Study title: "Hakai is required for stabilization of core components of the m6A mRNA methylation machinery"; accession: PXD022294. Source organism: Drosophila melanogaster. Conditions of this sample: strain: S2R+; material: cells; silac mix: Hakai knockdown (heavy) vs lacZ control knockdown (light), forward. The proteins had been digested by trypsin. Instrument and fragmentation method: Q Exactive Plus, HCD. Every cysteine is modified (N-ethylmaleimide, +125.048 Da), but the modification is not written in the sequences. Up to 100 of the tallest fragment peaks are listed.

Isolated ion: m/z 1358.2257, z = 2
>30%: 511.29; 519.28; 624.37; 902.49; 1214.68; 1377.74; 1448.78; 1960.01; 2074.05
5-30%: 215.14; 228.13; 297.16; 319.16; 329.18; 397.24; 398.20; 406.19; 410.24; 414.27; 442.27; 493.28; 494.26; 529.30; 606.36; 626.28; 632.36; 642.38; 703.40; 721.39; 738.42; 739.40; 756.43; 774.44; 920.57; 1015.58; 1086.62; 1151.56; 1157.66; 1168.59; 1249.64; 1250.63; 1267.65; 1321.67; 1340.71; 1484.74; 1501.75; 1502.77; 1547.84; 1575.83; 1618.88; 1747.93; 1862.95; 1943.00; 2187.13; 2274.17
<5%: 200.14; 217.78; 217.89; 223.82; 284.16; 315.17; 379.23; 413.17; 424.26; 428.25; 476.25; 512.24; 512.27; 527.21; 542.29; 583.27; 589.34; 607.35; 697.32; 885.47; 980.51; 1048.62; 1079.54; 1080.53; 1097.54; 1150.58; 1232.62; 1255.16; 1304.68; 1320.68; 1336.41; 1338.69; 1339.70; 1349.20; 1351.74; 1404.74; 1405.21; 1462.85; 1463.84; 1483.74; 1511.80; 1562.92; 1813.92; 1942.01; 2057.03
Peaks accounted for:
200.14: internal LN-CO
215.14: b2+
228.13: internal LN
297.16: internal NLS-H2O
315.17: internal NLS
319.16: y3+
329.18: b3+
406.19: y4+
413.17: internal PDEA
414.27: a4+
424.26: b4-H2O+
428.25: internal LNLS
442.27: b4+
511.29: b5-H2O+
512.24: internal PDEAV
512.27: b5-NH3+
519.28: y5+
529.30: b5+
583.27: internal PDEAVA
624.37: b6-H2O+
632.36: y6+
642.38: b6+
703.40: y7+
738.42: b7-H2O+
739.40: b7-NH3+
756.43: b7+
774.44: y8+
885.47: y9-NH3+
902.49: y9+
980.51: y20++
1015.58: y10+
1079.54: b10-H2O+
1080.53: b10-NH3+
1086.62: y11+
1097.54: b10+
1150.58: b11-H2O+
1151.56: b11-NH3+
1157.66: y12+
1168.59: b11+
1214.68: y13+
1249.64: b12-H2O+
1250.63: b12-NH3+
1267.65: b12+
1320.68: b13-H2O+
1321.67: b13-NH3+
1338.69: b13+
1339.70: b13+ iso1
1340.71: b13+ iso2
1349.20: prec-H2O++
1377.74: y14+
1448.78: y15+
1483.74: b14-H2O+
1484.74: b14-NH3+
1501.75: b14+
1502.77: b14+ iso1
1547.84: y16+
1618.88: y17+
1747.93: y18+
1813.92: b18+
1862.95: y19+
1960.01: y20+
2057.03: y21-NH3+
2074.05: y21+
2187.13: y22+
2274.17: y23+
First choice: TLNLSINPDEAVAYGAAIQAAILSGDK (prob. 90%)
Mods: none
Monoisotopic mass: 2714.4127 Da
Bonds covered: 23 of 26
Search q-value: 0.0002
Source protein: Heat shock protein 68 (Hsp68, O97125)
Protein's organism: Drosophila melanogaster
Precursor neutral mass: 2714.437 Da